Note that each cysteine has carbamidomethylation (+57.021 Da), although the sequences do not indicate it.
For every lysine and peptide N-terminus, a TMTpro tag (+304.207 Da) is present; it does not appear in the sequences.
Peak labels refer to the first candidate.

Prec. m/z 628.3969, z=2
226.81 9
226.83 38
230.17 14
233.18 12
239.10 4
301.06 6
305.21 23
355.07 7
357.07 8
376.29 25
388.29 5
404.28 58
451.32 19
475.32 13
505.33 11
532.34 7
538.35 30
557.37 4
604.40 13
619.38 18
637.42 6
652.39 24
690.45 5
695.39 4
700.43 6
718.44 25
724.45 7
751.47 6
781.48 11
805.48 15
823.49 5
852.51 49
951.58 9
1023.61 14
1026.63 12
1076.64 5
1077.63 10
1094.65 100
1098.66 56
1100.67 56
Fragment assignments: 404.28 (b1), 852.51 (y6), 538.35 (y2), 376.29 (a1), 718.44 (b5), 305.21 (intact tag), 451.32 (y1), 619.38 (b4), 805.48 (b6), 475.32 (b2), 781.48 (y5), 724.45 (y4), 532.34 (b3), 637.42 (y3), 700.43 (b5-H2O), 690.45 (a5)
Assignment: VAGSVSK
Conf.: near certain, 99%
Formula: C43[13C]14H100N10[15N]4O16 | Theoretical neutral mass: 1254.7793 Da | Intensity explained: 42% | Residues whose order the peaks leave open: none

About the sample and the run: Proteolysis was carried out with trypsin. Mass spectrometer: Orbitrap Fusion Lumos.